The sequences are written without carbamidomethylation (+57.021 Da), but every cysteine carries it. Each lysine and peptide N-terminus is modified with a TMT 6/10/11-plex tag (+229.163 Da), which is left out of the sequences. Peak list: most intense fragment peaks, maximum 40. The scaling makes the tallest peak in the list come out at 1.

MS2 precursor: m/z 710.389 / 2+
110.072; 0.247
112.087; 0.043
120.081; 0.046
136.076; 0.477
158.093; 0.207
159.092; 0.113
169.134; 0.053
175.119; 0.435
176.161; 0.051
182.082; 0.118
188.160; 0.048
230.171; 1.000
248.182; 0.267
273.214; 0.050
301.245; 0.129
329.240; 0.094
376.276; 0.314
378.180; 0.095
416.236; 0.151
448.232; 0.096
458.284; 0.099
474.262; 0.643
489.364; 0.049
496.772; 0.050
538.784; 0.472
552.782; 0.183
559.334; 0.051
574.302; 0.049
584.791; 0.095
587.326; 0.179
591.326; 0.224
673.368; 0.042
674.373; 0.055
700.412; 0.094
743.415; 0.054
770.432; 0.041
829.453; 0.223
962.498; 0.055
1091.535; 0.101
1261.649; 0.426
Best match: VEELEPVGYR
Conf.: 0.99
Not ruled out: n/a
Modifications: only the fixed ones | Cleavages seen: 6 of 9 | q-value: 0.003 | Taxon: Oreochromis niloticus | Order not fixed by the main ion series: P6-Y9
Labelled peaks:
110.072; 0.247 ?
112.087; 0.043 Imm-R-NH3
120.081; 0.046 ?
136.076; 0.477 Imm-Y
158.093; 0.207 y1-NH3
159.092; 0.113 ?
169.134; 0.053 ?
175.119; 0.435 y1
176.161; 0.051 ?
182.082; 0.118 ?
188.160; 0.048 ?
230.171; 1.000 whole tag
248.182; 0.267 ?
273.214; 0.050 ?
301.245; 0.129 a1
329.240; 0.094 b1
376.276; 0.314 ?
378.180; 0.095 y3-NH3
416.236; 0.151 ?
448.232; 0.096 ?
458.284; 0.099 b2
474.262; 0.643 ?
489.364; 0.049 ?
496.772; 0.050 ?
538.784; 0.472 ?
552.782; 0.183 ?
559.334; 0.051 a3
574.302; 0.049 y5-NH3
584.791; 0.095 ?
587.326; 0.179 b3
591.326; 0.224 y5
673.368; 0.042 ?
674.373; 0.055 ?
700.412; 0.094 b4
743.415; 0.054 ?
770.432; 0.041 ?
829.453; 0.223 b5
962.498; 0.055 y8
1091.535; 0.101 y9
1261.649; 0.426 ?

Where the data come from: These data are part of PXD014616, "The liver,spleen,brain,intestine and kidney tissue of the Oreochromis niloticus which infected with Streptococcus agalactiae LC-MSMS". The analysed material came from Oreochromis niloticus niloticus. Nile tilapia were infected with a virulent Streptococcus agalactiae strain (HN016) or its attenuated passage-derived strain (YM001), alongside uninfected controls, to study how the pathogen causes acute meningitis. Host tissues were analysed by TMT-labelled quantitative proteomics with high-pH peptide fractionation. Recorded for this sample: fraction: 5. Digested with trypsin. Spectra were acquired by HCD fragmentation; the instrument was Q Exactive.